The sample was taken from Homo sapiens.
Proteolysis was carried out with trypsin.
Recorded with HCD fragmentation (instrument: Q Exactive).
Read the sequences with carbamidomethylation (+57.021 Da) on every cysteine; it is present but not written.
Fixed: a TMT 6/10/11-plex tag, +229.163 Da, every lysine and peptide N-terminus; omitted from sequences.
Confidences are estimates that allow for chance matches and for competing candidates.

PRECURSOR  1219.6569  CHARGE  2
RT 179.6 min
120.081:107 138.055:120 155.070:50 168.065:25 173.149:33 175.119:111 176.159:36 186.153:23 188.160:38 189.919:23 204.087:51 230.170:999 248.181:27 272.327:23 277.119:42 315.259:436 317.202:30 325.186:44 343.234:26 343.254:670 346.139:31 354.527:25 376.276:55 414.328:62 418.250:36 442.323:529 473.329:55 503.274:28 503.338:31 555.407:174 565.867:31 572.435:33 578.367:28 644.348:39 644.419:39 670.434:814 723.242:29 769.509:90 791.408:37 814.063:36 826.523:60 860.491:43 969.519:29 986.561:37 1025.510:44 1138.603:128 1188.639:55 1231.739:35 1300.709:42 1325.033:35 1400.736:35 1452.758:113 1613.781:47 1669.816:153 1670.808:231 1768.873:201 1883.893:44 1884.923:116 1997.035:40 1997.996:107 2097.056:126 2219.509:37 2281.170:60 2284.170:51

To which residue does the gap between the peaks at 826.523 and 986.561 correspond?
The gap equals 160.038 and corresponds to cysteine (C) with carbamidomethylation, which has a residue mass of 160.031.

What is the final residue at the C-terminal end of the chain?
Arginine [R].

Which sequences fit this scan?
IVLDVGCGSGILSFFAAQAGAR (prob. 99%)

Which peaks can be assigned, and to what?
immonium F 120.081; y1 175.119; tag ion 230.170; a1 315.259; b1 343.254; a2 414.328; b2 442.323; b3 555.407; y7 644.348; b4 670.434; b5 769.509; y8 791.408; b6 826.523; b7 986.561; y10 1025.510; y11 1138.603; b11 1300.709; y15 1452.758; y17 1669.816; y17+i 1670.808; y18 1768.873; y19 1883.893